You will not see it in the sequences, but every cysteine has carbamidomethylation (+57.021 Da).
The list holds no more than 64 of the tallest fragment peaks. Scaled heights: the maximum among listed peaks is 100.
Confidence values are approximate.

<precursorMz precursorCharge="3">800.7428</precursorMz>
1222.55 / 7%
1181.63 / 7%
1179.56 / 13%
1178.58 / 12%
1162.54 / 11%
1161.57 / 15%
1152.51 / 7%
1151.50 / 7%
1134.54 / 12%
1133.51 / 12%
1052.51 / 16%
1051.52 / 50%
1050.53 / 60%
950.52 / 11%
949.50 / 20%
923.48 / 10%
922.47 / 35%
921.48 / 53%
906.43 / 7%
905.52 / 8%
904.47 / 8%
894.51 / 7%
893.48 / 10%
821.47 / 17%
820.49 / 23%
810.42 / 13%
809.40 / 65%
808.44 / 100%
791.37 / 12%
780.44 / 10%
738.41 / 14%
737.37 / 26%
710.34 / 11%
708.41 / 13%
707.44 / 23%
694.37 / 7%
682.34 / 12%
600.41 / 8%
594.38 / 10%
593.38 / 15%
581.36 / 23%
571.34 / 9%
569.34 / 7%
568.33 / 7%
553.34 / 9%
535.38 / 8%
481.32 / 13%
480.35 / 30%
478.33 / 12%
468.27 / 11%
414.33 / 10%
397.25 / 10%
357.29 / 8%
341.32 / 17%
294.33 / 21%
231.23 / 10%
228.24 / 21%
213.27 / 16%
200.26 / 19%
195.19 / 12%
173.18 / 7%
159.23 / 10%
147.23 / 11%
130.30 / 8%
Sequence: NLIHGSDAIETAQTEINLWFK
Posterior probability: 0.99
Theoretical neutral mass: 2399.2121 Da; Error: -2.3 ppm; Explained intensity: 64%; Bond coverage: 16 of 20; Protein match: Nucleoside diphosphate kinase (ndk, Q116S1); Protein positions: 112-132; Taxon: Trichodesmium erythraeum; Order not fixed by the main ion series: N1-L2, S6-D7, E10-T11, Q13-T14
Ions assigned: 147.23 (y1+ +K), 294.33 (y2+ +F), 480.35 (y3+ +W), 593.38 (y4+ +L), 707.44 (y5+ +N), 820.49 (y6+ +I), 949.50 (y7+ +E), 1178.58 (y9+ +QT), 228.24 (b2+ +NL), 341.32 (b3+ +I), 478.33 (b4+ +H), 535.38 (b5+ +G), 737.37 (b7+ +SD), 808.44 (b8+ +A), 921.48 (b9+ +I), 1151.50 (b11+ +ET), 1222.55 (b12+ +A), 200.26 (a2+), 780.44 (a8+), 893.48 (a9+), 791.37 (b8-NH3+ or b15++), 1050.53 (y8+ or b10+), 1134.54 (b11-NH3+ or y20-H2O++), 159.23 (imm W), 481.32 (y3+ 13C), 708.41 (y5+ 13C), 738.41 (b7+ 13C), 809.40 (b8+ 13C), 922.47 (b9+ 13C), 950.52 (y7+ 13C)

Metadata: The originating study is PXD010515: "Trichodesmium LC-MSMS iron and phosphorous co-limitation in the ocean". The sample was sourced from Trichodesmium erythraeum IMS101. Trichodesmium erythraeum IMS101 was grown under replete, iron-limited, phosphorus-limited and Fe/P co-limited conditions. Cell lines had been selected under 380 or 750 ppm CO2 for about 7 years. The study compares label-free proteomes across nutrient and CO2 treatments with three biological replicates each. The sample: strain: IMS101. Cleaved with trypsin. Acquisition instrument: Orbitrap Fusion. Expect fragment mass errors of up to 0.5 m/z.